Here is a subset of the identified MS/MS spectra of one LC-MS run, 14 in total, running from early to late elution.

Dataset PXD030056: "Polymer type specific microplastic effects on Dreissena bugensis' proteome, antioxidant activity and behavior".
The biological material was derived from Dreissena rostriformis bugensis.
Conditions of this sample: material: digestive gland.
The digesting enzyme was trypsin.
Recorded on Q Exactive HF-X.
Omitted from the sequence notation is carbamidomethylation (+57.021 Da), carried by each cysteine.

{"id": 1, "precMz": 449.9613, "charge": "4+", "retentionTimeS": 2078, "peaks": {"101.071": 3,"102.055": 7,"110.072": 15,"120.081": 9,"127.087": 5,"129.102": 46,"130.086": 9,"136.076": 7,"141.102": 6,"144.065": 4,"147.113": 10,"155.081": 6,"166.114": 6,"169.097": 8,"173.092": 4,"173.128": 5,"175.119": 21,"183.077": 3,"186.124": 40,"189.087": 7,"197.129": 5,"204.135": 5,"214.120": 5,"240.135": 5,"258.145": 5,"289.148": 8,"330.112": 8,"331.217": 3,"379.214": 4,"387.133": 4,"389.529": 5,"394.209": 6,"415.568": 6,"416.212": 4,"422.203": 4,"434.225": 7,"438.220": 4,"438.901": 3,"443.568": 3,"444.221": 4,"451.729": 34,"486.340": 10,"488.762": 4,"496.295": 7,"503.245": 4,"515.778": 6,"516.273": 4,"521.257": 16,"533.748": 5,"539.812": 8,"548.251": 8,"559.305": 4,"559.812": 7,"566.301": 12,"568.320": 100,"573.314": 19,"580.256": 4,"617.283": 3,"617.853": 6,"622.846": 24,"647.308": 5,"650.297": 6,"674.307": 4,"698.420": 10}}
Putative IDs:
#1 EAM(ox)GVVQHHDGVSGTEK - highly likely
Explained intensity: 25%
Bonds covered: 5 of 16
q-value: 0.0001
Protein match: alpha-mannosidase (DPMN_035724, A0A9D4M9P2)
Residues: 730-746
What each peak is: y1 at 147.113, y4 at 434.225, y5 at 521.257, y10^2 at 533.748, y12^2 at 647.308, y1-H2O at 129.102, y1-NH3 at 130.086, y2-H2O at 258.145, y4-H2O at 416.212, y5-H2O at 503.245, b2-H2O at 183.077, b3-H2O at 330.112, b4-H2O at 387.133, b11-H2O^2 at 580.256, a1 at 102.055, a2 at 173.092, imm(Q) at 101.071, imm(H) at 110.072

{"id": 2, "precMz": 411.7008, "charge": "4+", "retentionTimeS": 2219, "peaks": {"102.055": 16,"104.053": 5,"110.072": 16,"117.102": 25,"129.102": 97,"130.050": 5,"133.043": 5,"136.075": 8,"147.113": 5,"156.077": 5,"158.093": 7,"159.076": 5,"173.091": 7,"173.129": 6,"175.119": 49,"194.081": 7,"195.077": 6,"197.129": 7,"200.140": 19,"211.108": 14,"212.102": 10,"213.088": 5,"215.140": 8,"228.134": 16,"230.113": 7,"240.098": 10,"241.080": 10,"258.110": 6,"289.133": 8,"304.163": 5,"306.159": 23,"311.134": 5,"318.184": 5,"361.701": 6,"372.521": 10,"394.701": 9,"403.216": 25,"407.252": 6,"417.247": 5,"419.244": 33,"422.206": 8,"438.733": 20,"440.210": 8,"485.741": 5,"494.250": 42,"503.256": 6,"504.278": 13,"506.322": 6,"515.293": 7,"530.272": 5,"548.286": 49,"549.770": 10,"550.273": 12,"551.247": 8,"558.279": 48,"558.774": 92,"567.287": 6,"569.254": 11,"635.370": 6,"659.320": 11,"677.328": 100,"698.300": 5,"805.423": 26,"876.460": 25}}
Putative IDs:
#1 RHIVESCEESLER - highly likely
Explained intensity: 14%
Bonds covered: 8 of 12
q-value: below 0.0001
What each peak is: y1 at 175.119, y2 at 304.163, y3 at 417.247, y4 at 504.278, b3 at 407.252, b4 at 506.322, b5 at 635.370, b5^2 at 318.184, b6^2 at 361.701, y1-NH3 at 158.093, imm(E) at 102.055, imm(H) at 110.072, imm(C(cam)) at 133.043

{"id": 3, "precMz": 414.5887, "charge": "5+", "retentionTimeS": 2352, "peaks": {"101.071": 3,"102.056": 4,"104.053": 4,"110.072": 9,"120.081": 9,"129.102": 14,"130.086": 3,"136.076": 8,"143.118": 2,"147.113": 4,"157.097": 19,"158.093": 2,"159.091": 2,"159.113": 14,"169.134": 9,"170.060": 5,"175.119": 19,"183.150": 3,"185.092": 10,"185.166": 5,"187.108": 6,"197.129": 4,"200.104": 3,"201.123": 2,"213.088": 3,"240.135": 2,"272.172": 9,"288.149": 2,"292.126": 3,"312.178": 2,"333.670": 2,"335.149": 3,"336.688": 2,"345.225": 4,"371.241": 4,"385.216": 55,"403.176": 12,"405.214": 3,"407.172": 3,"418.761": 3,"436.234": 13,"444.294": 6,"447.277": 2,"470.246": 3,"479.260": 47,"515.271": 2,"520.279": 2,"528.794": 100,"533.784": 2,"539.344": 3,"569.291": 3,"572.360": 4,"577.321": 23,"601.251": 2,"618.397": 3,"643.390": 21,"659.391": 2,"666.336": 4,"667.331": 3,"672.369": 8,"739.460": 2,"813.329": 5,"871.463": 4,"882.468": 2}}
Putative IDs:
#1 RMDMDTAGHKLPDEHCR - highly likely
Explained intensity: 13%
Bonds covered: 6 of 16
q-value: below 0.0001
Protein match: TEPP protein (DPMN_179764, A0A9D4IMH1)
Residues: 51-67
What each peak is: y1 at 175.119, y2 at 335.149, y4 at 601.251, y6 at 813.329, y6^2 at 407.172, b2 at 288.149, b3 at 403.176, y1-NH3 at 158.093, y4-H2O^2 at 292.126, imm(E) at 102.056, imm(M) at 104.053, imm(H) at 110.072

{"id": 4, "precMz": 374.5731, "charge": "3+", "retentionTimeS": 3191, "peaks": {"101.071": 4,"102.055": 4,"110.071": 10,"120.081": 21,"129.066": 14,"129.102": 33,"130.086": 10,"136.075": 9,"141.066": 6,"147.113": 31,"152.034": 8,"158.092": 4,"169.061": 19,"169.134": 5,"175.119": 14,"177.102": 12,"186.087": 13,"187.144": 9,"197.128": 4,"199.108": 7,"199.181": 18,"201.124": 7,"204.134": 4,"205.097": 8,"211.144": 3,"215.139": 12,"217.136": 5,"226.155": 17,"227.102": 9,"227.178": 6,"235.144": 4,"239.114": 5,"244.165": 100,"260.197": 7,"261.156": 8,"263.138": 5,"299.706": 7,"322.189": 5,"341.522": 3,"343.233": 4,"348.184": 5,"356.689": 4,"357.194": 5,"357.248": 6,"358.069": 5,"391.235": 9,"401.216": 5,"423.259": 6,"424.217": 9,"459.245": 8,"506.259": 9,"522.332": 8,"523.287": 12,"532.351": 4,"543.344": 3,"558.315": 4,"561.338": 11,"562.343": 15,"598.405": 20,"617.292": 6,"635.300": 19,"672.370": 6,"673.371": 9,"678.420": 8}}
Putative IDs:
#1 ILAPEPVVKR - highly likely
Explained intensity: 11%
Bonds covered: 3 of 9
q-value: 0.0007
Protein match: Uncharacterized protein (DPMN_102109, A0A9D4LKI6)
Residues: 985-994
What each peak is: y1 at 175.119, y5 at 598.405, y5^2 at 299.706, b2 at 227.178, y1-NH3 at 158.092, a2 at 199.181, imm(E) at 102.055

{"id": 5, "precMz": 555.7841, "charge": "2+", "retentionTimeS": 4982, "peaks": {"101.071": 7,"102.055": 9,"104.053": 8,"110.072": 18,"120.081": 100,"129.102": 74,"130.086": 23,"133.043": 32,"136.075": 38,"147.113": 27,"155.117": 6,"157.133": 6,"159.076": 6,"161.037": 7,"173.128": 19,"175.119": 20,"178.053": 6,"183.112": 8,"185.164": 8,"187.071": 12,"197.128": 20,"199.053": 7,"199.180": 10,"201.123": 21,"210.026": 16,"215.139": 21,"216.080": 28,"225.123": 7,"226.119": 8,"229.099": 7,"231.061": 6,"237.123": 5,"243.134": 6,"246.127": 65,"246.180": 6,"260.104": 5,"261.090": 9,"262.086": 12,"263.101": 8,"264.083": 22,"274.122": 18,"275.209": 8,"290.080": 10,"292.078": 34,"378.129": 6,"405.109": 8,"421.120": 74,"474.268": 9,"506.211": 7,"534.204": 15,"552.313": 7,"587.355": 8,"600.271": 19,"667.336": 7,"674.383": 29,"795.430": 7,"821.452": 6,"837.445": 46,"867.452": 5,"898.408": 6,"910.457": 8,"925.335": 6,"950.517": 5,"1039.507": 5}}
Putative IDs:
#1 CLYSLVAER - almost certain
Explained intensity: 26%
Bonds covered: 5 of 8
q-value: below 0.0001
Protein match: UBX domain-containing protein 4 (DPMN_076260, A0A9D3YIS2)
Residues: 177-185
What each peak is: y1 at 175.119, y4 at 474.268, y5 at 587.355, y6 at 674.383, y7 at 837.445, b2 at 274.122, b4-H2O at 506.211, a1 at 133.043, a2 at 246.127, imm(E) at 102.055, imm(Y) at 136.075
Another precursor seems to contribute: CMELFDDICEDKDNYKK (4+), giving y1 at 147.113, y2 at 275.209, b2 at 292.078, b3 at 421.120, b4 at 534.204, y4 at 552.313, y5 at 667.336, y7 at 910.457, y8 at 1039.507

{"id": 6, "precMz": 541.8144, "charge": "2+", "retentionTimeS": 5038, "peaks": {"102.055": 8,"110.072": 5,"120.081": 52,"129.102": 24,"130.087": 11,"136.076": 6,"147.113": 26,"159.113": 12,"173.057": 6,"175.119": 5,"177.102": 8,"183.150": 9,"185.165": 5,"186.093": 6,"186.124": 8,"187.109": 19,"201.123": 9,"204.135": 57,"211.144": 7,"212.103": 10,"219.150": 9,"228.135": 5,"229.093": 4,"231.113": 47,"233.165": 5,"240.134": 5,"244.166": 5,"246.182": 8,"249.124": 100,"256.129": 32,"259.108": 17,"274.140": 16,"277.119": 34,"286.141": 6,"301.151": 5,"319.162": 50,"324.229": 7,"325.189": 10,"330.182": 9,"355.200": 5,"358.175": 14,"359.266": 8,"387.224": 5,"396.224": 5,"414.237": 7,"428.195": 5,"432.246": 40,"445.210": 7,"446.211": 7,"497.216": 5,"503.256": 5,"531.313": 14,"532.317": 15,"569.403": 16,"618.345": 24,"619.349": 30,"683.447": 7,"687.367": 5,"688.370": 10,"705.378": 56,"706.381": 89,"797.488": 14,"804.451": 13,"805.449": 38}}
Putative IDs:
#1 DGLNNPILVK - highly likely
Explained intensity: 11%
Bonds covered: 7 of 9
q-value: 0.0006
Protein match: Ig-like domain-containing protein (DPMN_086709, A0A9D4KST9)
Residues: 916-925
What each peak is: y1 at 147.113, y2 at 246.182, y3 at 359.266, y5 at 569.403, y6 at 683.447, y7 at 797.488, b2 at 173.057, b3 at 286.141, y1-H2O at 129.102, y1-NH3 at 130.087
Another precursor seems to contribute: EFVSSVLDGK (2+), giving y2 at 204.135, b2 at 277.119, y3 at 319.162, y4 at 432.246, y5 at 531.313, y6 at 618.345, y7 at 705.378, y8 at 804.451

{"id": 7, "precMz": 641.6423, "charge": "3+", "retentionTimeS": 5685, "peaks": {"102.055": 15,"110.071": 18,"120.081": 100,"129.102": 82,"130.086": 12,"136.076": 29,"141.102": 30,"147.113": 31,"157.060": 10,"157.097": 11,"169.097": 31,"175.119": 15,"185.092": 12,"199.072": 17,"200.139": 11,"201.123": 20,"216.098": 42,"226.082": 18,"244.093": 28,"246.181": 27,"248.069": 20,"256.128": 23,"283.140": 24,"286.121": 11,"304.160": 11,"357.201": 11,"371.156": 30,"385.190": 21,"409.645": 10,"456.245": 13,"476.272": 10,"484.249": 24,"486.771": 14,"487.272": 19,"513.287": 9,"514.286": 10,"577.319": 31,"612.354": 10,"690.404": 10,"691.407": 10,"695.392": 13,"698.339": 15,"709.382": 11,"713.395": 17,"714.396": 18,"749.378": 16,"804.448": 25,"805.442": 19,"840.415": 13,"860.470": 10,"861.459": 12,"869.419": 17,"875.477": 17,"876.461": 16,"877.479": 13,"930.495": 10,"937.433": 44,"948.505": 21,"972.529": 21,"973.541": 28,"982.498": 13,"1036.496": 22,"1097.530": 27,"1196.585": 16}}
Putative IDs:
#1 NEPASDIVDLCSEAFKK - highly likely
Explained intensity: 38%
Bonds covered: 7 of 16
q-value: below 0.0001
Protein match: Biogenesis of lysosome-related organelles complex 1 subunit 2 (DPMN_026832, A0A9D4LVY4)
Residues: 26-42
What each peak is: y1 at 147.113, y6 at 709.382, y7 at 869.419, y8 at 982.498, y9 at 1097.530, y10 at 1196.585, y15^2 at 840.415, b2 at 244.093, y1-H2O at 129.102, y1-NH3 at 130.086, b2-H2O at 226.082, b10-H2O at 1036.496, a2 at 216.098, internal PAS at 256.128, internal PASD at 371.156, imm(E) at 102.055, imm(F) at 120.081

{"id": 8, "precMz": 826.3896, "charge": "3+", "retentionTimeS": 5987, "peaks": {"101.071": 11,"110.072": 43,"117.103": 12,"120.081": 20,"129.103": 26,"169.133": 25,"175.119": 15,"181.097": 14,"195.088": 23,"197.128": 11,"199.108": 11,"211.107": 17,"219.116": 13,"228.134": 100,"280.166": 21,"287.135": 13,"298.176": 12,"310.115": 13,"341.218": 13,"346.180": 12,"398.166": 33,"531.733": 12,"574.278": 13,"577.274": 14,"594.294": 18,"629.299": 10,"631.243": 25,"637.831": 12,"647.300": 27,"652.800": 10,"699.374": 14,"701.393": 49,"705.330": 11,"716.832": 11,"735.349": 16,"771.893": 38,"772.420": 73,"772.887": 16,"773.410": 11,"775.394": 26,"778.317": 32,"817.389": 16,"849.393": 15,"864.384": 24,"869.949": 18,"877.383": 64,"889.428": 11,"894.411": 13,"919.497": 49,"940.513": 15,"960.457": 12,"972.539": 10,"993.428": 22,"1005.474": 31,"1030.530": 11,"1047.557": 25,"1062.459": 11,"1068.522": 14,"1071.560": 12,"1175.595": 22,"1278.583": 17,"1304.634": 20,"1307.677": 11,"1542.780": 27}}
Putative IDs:
#1 RKLEGDIGAMQGDLEEMSNEVR - highly likely
Explained intensity: 11%
Bonds covered: 8 of 21
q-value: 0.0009
What each peak is: y1 at 175.119, y6 at 735.349, y7 at 864.384, y8 at 993.428, y11 at 1278.583, b6 at 699.374, b9 at 940.513, b10 at 1071.560, imm(Q) at 101.071

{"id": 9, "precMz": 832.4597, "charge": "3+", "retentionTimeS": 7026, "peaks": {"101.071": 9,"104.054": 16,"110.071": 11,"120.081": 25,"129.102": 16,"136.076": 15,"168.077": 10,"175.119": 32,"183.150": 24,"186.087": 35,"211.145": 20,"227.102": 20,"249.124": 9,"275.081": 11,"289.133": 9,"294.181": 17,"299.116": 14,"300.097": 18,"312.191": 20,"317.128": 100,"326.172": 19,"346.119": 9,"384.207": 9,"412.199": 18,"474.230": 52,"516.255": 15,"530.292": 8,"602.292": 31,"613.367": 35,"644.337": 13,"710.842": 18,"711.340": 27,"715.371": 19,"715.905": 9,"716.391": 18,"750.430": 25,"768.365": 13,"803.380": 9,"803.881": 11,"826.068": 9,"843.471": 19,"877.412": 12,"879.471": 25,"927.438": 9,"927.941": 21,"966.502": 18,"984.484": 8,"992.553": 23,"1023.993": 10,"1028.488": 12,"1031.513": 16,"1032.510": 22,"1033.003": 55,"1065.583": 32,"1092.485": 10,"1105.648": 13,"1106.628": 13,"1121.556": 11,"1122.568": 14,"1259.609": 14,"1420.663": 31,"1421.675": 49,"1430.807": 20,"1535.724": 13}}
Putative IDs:
#1 KGYLQAGTFVPEVIIEHPELVR - highly likely
Explained intensity: 25%
Bonds covered: 8 of 21
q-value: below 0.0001
Protein match: Hcy-binding domain-containing protein (DPMN_160246, A0A9D4INK9)
Residues: 30-51
What each peak is: y1 at 175.119, y5 at 613.367, y6 at 750.430, y7 at 879.471, y8 at 992.553, y9 at 1105.648, y12 at 1430.807, y12^2 at 715.905, b9 at 966.502, b10 at 1065.583, b6-NH3 at 644.337, internal VPE at 326.172, imm(Q) at 101.071, imm(H) at 110.071, imm(F) at 120.081, imm(Y) at 136.076

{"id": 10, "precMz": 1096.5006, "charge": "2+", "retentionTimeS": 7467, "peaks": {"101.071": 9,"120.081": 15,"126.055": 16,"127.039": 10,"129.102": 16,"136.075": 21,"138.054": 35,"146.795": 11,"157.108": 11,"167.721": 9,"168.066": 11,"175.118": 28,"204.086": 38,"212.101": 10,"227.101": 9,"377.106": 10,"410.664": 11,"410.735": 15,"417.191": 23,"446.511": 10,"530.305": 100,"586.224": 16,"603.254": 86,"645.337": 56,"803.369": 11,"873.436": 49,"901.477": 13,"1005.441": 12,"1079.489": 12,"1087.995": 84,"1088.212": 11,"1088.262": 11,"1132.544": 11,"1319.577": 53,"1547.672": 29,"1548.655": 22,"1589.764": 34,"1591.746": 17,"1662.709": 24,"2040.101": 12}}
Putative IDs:
#1 RMEADIAAM(ox)QADLDDALNGR - highly likely
Explained intensity: 62%
Bonds covered: 7 of 19
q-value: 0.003
Protein match: Paramyosin (DPMN_112278, A0A9D4QQI0)
Residues: 652-671
What each peak is: y1 at 175.118, y5 at 530.305, y6 at 645.337, y8 at 873.436, y15 at 1589.764, b3 at 417.191, b5 at 603.254, b9 at 1005.441, b12 at 1319.577, b14 at 1547.672, b15 at 1662.709, y1-H2O at 157.108, b5-NH3 at 586.224, precursor-NH3^2 at 1087.995, imm(Q) at 101.071

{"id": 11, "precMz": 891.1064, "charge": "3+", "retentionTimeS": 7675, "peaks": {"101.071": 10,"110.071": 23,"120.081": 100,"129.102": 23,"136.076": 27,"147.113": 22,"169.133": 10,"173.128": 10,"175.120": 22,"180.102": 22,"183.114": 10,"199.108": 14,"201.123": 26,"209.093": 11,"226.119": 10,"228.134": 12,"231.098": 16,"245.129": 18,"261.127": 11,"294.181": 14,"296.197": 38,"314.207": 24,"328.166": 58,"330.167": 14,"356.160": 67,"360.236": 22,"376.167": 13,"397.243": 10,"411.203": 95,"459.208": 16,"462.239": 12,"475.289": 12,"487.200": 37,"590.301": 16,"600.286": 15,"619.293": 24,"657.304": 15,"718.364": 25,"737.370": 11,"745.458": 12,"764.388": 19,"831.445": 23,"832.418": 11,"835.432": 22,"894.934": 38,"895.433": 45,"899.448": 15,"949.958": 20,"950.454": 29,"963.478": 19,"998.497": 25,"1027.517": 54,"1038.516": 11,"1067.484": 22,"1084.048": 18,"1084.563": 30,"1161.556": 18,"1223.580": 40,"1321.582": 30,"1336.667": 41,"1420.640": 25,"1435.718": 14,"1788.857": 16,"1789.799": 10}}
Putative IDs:
#1 EPFMLGAGAGPAHVLGVNSEMMNTIK - highly likely
Explained intensity: 48%
Bonds covered: 11 of 25
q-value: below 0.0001
Protein match: DUF1907 domain-containing protein (DPMN_014888, A0A9D4NAI6)
Residues: 79-104
What each peak is: y1 at 147.113, y4 at 475.289, y6 at 737.370, y9 at 1067.484, y11 at 1223.580, y12 at 1336.667, y13 at 1435.718, y13^2 at 718.364, y17^2 at 899.448, y19^2 at 963.478, y21^2 at 1027.517, y22^2 at 1084.048, y1-H2O at 129.102, b2-H2O at 209.093, b3-H2O at 356.160, b4-H2O at 487.200, b5-H2O at 600.286, b6-H2O at 657.304, b19-NH3 at 1788.857, b19-NH3^2 at 894.934, a2 at 199.108, internal AGP at 226.119, internal PF at 245.129, internal PFM at 376.167, imm(H) at 110.071, imm(F) at 120.081, b19-NH3^2 isotope at 895.433

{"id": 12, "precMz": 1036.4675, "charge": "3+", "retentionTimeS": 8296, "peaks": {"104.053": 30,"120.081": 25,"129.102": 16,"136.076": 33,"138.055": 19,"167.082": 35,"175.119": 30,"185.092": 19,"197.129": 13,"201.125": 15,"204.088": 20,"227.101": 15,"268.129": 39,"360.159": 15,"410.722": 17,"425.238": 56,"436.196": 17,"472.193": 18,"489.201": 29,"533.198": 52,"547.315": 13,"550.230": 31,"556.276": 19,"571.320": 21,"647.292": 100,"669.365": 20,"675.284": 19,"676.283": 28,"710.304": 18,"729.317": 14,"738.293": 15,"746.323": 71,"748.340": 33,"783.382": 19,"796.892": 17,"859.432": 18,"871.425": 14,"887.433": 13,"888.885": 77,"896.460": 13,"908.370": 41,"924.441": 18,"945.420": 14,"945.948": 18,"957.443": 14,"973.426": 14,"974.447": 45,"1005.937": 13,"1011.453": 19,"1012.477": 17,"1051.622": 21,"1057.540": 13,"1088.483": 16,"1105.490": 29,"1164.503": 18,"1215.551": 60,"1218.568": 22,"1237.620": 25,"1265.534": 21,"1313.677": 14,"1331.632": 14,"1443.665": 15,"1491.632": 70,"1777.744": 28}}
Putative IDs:
#1 QGSNYPVLDMLLPSTPETQQCTPNTCR - highly likely
Explained intensity: 57%
Bonds covered: 13 of 26
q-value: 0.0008
Protein match: Vitellogenin domain-containing protein (DPMN_026668, A0A9D4LTV2)
Residues: 270-296
What each peak is: y1 at 175.119, y3 at 436.196, y5 at 647.292, y6 at 748.340, y7 at 908.370, y10 at 1265.534, y12 at 1491.632, y12^2 at 746.323, y15^2 at 888.885, y16^2 at 945.420, b5 at 550.230, b8 at 859.432, b9 at 974.447, b10 at 1105.490, b11 at 1218.568, b5-NH3 at 533.198, b7-NH3 at 729.317, b10-NH3 at 1088.483, internal PS-H2O at 167.082, internal PS at 185.092, internal PV at 197.129, internal PE at 227.101, internal LDM at 360.159, internal PVLD at 425.238, internal PVLDM at 556.276, internal PVLDML at 669.365, imm(M) at 104.053, imm(Y) at 136.076

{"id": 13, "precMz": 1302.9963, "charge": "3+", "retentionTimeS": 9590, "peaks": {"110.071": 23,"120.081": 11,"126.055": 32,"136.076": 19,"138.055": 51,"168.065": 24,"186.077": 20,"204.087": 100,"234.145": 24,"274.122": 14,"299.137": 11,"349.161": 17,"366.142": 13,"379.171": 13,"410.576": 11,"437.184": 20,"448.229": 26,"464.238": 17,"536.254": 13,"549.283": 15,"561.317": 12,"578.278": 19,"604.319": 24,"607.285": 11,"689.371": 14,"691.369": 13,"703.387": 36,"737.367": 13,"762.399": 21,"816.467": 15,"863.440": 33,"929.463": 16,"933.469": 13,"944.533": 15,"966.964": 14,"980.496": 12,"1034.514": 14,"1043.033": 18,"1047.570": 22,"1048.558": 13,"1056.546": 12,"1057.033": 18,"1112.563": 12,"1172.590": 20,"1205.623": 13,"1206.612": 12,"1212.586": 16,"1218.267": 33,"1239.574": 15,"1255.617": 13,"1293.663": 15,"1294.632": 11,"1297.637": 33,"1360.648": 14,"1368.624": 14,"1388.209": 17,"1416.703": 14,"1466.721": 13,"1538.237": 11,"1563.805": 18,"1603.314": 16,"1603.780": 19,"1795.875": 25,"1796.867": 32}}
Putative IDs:
#1 AAIPNHVIQMLNNFPSNLHPMSQFSAAITALNTESK - highly likely
Explained intensity: 41%
Bonds covered: 16 of 35
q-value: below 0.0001
What each peak is: y2 at 234.145, y4 at 464.238, y5 at 578.278, y6 at 691.369, y7 at 762.399, y8 at 863.440, y10 at 1047.570, y12 at 1205.623, y17 at 1795.875, y18^2 at 966.964, y22^2 at 1172.590, y26^2 at 1416.703, b6 at 604.319, b7 at 703.387, b8 at 816.467, b9 at 944.533, b14 at 1563.805, b19^2 at 1056.546, y24-NH3^2 at 1294.632, internal PSN at 299.137, internal PNH at 349.161, internal PNHV at 448.229, internal PNHVI at 561.317, internal PNHVIQ at 689.371, imm(H) at 110.071, imm(F) at 120.081, y17 isotope at 1796.867

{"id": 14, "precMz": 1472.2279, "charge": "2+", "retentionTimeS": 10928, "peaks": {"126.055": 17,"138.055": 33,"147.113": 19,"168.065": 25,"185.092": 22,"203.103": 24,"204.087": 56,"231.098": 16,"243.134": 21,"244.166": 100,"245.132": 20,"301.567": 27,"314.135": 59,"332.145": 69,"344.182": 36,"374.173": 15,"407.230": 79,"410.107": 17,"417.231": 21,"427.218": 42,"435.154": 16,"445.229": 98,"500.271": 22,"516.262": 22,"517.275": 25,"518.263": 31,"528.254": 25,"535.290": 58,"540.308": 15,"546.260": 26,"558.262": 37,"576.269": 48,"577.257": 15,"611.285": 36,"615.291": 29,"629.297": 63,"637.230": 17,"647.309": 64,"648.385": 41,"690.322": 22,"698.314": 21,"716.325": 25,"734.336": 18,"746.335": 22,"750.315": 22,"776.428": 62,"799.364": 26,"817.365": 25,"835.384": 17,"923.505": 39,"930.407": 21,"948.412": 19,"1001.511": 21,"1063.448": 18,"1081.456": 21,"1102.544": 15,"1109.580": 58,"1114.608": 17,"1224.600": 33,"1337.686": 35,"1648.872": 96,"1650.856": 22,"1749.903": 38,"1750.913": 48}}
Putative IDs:
#1 TTELMASTMDITPTILDWFQIQYPK - almost certain
Explained intensity: 71%
Bonds covered: 19 of 24
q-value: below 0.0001
Protein match: Sulfatase N-terminal domain-containing protein (DPMN_099972, A0A9D4LFW4)
Residues: 310-334
What each peak is: y1 at 147.113, y2 at 244.166, y3 at 407.230, y4 at 535.290, y6 at 776.428, y7 at 923.505, y8 at 1109.580, y9 at 1224.600, y10 at 1337.686, y13 at 1648.872, y14 at 1749.903, b2 at 203.103, b3 at 332.145, b4 at 445.229, b5 at 576.269, b6 at 647.309, b7 at 734.336, b8 at 835.384, b10 at 1081.456, y4-H2O at 517.275, y4-NH3 at 518.263, b2-H2O at 185.092, b3-H2O at 314.135, b4-H2O at 427.218, b5-H2O at 558.262, b6-H2O at 629.297, b7-H2O at 716.325, b8-H2O at 817.365, b9-H2O at 948.412, b10-H2O at 1063.448, a4 at 417.231, internal TE at 231.098, internal EL at 243.134, internal LM at 245.132, internal TEL at 344.182, internal ELM at 374.173, internal STMD at 435.154, y14 isotope at 1750.913